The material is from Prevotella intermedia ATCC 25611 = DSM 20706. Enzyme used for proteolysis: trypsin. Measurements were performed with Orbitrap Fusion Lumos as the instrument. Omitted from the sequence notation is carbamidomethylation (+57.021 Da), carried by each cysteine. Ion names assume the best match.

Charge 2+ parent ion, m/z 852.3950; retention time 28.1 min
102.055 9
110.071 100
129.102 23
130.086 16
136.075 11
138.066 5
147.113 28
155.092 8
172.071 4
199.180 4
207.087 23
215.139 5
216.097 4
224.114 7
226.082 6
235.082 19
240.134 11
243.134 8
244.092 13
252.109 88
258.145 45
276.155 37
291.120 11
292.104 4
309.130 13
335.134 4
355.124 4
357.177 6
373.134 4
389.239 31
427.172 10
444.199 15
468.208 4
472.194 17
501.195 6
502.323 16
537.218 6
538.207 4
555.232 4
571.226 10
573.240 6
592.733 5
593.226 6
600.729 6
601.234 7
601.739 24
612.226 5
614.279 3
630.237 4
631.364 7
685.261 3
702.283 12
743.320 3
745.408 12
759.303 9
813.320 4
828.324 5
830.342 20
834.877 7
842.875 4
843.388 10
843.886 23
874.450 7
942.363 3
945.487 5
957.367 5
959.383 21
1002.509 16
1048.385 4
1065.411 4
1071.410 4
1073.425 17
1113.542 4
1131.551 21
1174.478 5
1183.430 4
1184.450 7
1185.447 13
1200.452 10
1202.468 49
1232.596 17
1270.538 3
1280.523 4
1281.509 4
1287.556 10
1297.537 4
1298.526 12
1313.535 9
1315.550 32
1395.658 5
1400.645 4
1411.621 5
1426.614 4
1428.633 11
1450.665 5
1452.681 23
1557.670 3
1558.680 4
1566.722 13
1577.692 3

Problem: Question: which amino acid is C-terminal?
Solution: Lysine [K].

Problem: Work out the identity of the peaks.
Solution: 147.113 = y1 +K, 276.155 = y2 +E, 389.239 = y3 +I, 502.323 = y4 +L, 631.364 = y5 +E, 745.408 = y6 +N, 874.450 = y7 +E, 945.487 = y8 +A, 1002.509 = y9 +G, 1131.551 = y10 +E, 1232.596 = y11 +T, 1395.658 = y12 +Y, 1452.681 = y13 +G, 1566.722 = y14 +N, 252.109 = b2 +HN, 309.130 = b3 +G, 472.194 = b4 +Y, 573.240 = b5 +T, 702.283 = b6 +E, 759.303 = b7 +G, 830.342 = b8 +A, 959.383 = b9 +E, 1073.425 = b10 +N, 537.218 = b10^2, 1202.468 = b11 +E, 601.739 = b11^2, 1315.550 = b12 +L, 1428.633 = b13 +I, 1557.670 = b14 +E, 129.102 = y1-18, 130.086 = y1-17, 258.145 = y2-18, 1113.542 = y10-18, 235.082 = b2-17, 291.120 = b3-18, 292.104 = b3-17, 555.232 = b5-18, 685.261 = b6-17, 813.320 = b8-17, 942.363 = b9-17, 1184.450 = b11-18, 1185.447 = b11-17, 592.733 = b11-18^2, 593.226 = b11-17^2, 1297.537 = b12-18, 1298.526 = b12-17, 1411.621 = b13-17, 224.114 = a2, 444.199 = a4, 1174.478 = a11, 1287.556 = a12, 1400.645 = a13, 843.388 = parent-18^2, 843.886 = parent-17^2, 172.071 = int(NG), 215.139 = int(EL-28), 216.097 = int(EN-28), 226.082 = int(EN-18), 243.134 = int(EL), 244.092 = int(EN), 335.134 = int(NGY), 355.124 = int(ENE-18), 357.177 = int(NEL), 373.134 = int(ENE), 102.055 = Imm-E, 110.071 = Imm-H, 136.075 = Imm-Y, 1558.680 = b14 M+1

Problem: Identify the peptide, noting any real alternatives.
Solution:
* HNGYTEGAENELIEK (0.99)

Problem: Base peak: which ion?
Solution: The peak at m/z 110.071 is Imm-H: the immonium ion of histidine.